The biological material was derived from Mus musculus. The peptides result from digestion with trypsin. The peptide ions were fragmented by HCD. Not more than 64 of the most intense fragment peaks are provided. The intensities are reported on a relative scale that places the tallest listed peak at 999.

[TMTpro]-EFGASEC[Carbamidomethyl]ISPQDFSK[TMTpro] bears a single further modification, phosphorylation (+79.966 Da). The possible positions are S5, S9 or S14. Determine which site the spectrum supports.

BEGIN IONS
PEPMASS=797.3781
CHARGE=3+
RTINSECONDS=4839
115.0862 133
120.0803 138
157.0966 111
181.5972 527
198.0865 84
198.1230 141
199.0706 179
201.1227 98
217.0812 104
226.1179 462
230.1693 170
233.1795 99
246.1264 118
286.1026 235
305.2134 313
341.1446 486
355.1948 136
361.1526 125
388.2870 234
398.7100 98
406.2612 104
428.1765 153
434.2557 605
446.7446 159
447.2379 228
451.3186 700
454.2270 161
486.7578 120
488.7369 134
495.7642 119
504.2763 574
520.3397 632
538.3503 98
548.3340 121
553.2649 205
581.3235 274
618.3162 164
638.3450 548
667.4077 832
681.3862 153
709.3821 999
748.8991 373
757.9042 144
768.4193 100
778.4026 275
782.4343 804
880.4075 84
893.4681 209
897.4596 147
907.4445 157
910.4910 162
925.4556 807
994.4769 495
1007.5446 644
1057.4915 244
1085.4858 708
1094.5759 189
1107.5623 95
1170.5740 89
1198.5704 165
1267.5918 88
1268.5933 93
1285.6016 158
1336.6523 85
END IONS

Site: S14. Peptide: [TMTpro]-EFGASEC[Carbamidomethyl]ISPQDFS[Phospho]K[TMTpro]. Checked against y6++ at 553.2649, y2 at 618.3162 and b9 at 1285.6016: S14 fits, no fit for S9. Localization to S14 is in line with y6++ at 553.2649, b6 at 925.4556 and b7 at 1085.4858; localization to S5 is not.

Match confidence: secure
Ions assigned: Imm-F (120.0803) | int PQ-CO (198.1230) | int SE-H2O (199.0706) | int IS (201.1227) | int SE (217.0812) | int PQ (226.1179) | intact tag (305.2134) | int PQD (341.1446) | int C[Carbamidomethyl]IS (361.1526) | a1 (406.2612) | int SPQD (428.1765) | b1 (434.2557) | y1 (451.3186) | y6-H3PO4++ (504.2763) | y2-H3PO4 (520.3397) | y6++ (553.2649) | b2 (581.3235) | y2 (618.3162) | b3 (638.3450) | y3-H3PO4 (667.4077) | a4 (681.3862) | b4 (709.3821) | b5-H2O (778.4026) | y4-H3PO4 (782.4343) | y4 (880.4075) | a6 (897.4596) | b6-H2O (907.4445) | y5-H3PO4 (910.4910) | b6 (925.4556) | y6-H3PO4 (1007.5446) | a7 (1057.4915) | b7 (1085.4858) | y7-H3PO4 (1094.5759) | a8 (1170.5740) | b8 (1198.5704) | b9-H2O (1267.5918) | b9-H2O isotope (1268.5933) | b9 (1285.6016)